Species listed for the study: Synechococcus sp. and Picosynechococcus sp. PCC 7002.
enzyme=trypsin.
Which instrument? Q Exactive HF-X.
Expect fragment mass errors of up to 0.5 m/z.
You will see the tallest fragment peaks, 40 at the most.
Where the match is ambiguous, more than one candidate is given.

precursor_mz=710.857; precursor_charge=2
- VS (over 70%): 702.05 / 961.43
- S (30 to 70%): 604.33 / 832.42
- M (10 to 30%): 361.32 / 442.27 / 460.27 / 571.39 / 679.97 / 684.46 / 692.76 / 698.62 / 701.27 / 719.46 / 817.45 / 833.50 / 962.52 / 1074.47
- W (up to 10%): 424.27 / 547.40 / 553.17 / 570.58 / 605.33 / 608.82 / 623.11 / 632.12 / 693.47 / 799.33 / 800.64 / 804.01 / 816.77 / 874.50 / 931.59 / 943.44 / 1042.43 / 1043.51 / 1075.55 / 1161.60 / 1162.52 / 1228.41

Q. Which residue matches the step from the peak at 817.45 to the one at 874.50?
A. The residue mass of glycine (G) is 57.02, which matches the gap of 57.05.

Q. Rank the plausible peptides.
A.
#1 TGTSIELDGSVWR, probability 99%

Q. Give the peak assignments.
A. 361.32 -> y2, 547.40 -> y4, 604.33 -> y5, 719.46 -> y6, 832.42 -> y7, 1074.47 -> y9, 1161.60 -> y10, 632.12 -> y11^2+, 817.45 -> b8, 874.50 -> b9, 684.46 -> b7-H2O, 799.33 -> b8-H2O, 1042.43 -> b11-H2O, 442.27 -> b5-H2O or y3-H2O, 460.27 -> b5 or y3, 943.44 -> b10-H2O or y8-H2O, 961.43 -> y8 or b10, 702.05 -> parent-H2O^2+, 605.33 -> y5 isotope, 833.50 -> y7 isotope, 1075.55 -> y9 isotope, 1162.52 -> y10 isotope

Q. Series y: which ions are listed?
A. y2, y4, y5, y6, y7, y9, y10 and y11.